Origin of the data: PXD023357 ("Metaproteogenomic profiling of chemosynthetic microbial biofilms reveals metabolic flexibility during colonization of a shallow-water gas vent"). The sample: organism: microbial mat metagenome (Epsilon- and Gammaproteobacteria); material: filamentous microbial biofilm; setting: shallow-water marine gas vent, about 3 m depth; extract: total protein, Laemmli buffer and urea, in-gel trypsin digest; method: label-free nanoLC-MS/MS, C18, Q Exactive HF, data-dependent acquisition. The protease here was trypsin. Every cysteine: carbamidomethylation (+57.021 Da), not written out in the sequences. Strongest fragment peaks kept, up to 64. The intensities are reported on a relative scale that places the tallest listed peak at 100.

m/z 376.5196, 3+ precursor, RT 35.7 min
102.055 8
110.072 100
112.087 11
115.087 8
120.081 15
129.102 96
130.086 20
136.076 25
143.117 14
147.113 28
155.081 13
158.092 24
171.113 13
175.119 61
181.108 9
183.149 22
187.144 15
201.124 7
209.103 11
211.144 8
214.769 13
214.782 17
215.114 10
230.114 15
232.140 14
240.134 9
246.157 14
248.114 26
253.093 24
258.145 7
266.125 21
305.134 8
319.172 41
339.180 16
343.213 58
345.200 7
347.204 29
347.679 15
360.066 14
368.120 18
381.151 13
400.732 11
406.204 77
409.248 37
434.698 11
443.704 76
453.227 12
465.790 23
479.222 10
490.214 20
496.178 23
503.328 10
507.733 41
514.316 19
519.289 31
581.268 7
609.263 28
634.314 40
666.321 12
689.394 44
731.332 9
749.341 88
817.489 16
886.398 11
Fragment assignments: 175.12 [y1 +R]; 232.14 [y2 +G]; 319.17 [y3 +S]; 406.20 [y4 +S]; 519.29 [y5 +L]; 634.31 [y6 +D]; 749.34 [y7 +D]; 886.40 [y8 +H]; 443.70 [y8²⁺]; 479.22 [y9²⁺ +A]; 507.73 [y10²⁺ +G]; 171.11 [b2 +IG]; 609.26 [b6]; 305.13 [b6²⁺]; 158.09 [y1-NH3]; 215.11 [y2-NH3]; 731.33 [y7-H2O]; 434.70 [y8-H2O²⁺]; 143.12 [a2]; 581.27 [a6]; 181.11 [internal-AH-CO]; 201.12 [internal-LS]; 209.10 [internal-AH]; 253.09 [internal-HD]; 266.13 [internal-GAH]; 368.12 [internal-HDD]; 381.15 [internal-GAHD]; 110.07 [H immonium]; 112.09 [R-NH3 immonium]
Plausible peptides:
* IGAHDDLSSGR (0.99)
Molecular formula: C45H74N16O18; Explained intensity: 53%; Stretches of unproven order: none